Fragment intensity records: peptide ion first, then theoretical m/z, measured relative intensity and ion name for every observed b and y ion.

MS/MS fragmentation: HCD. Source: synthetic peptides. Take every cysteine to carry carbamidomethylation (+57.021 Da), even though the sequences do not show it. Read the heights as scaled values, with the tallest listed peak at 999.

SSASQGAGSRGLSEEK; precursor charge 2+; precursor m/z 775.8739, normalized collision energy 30
147.113 / 352 = y1
175.071 / 55 = b2
246.108 / 168 = b3
276.155 / 594 = y2
333.140 / 162 = b4
461.199 / 56 = b5
492.230 / 267 = y4
545.778 / 81 = y11^2
609.807 / 260 = y12^2
653.323 / 612 = y13^2
662.336 / 177 = y6
688.842 / 566 = y14^2
702.821 / 87 = b15^2
732.358 / 244 = y15^2
818.437 / 54 = y7
889.412 / 70 = b10
905.469 / 51 = y8
962.490 / 506 = y9
1033.527 / 197 = y10
1059.518 / 339 = b12
1090.549 / 999 = y11
1146.550 / 238 = b13
1218.607 / 311 = y12
1275.592 / 747 = b14
1305.639 / 153 = y13
1376.676 / 51 = y14
1404.635 / 435 = b15

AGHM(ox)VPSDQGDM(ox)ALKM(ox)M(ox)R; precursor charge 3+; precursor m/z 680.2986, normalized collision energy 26
175.119 / 24 = y1
266.125 / 242 = b3
413.160 / 214 = b4
464.724 / 95 = y7^2
469.190 / 23 = y3
512.229 / 436 = b5
597.285 / 33 = y4
614.778 / 201 = y10^2
665.264 / 39 = b13^2
764.334 / 999 = y13^2
811.340 / 75 = b8
813.868 / 308 = y14^2
887.386 / 211 = y15^2
1100.490 / 20 = y9
1111.447 / 27 = b11

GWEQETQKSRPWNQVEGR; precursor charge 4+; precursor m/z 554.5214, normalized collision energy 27
175.119 / 6 = y1
232.140 / 33 = y2
244.108 / 247 = b2
294.659 / 2 = y5^2
361.183 / 53 = y3
373.151 / 10 = b3
452.909 / 2 = y11^3
460.251 / 28 = y4
493.246 / 3 = y8^2
529.278 / 26 = y13^3
543.259 / 6 = b13^3
571.297 / 8 = y9^2
572.292 / 36 = y14^3
585.945 / 5 = b14^3
588.310 / 8 = y5
614.813 / 39 = y10^2
614.978 / 144 = y15^3
618.968 / 2 = b15^3
630.252 / 2 = b5
657.993 / 999 = y16^3
678.860 / 36 = y11^2
702.353 / 7 = y6
720.019 / 7 = y17^3
742.889 / 21 = y12^2
757.363 / 9 = b12^2
793.413 / 38 = y13^2
814.384 / 21 = b13^2
857.935 / 39 = y14^2
878.414 / 14 = b14^2
985.485 / 4 = y8
986.485 / 3 = y16^2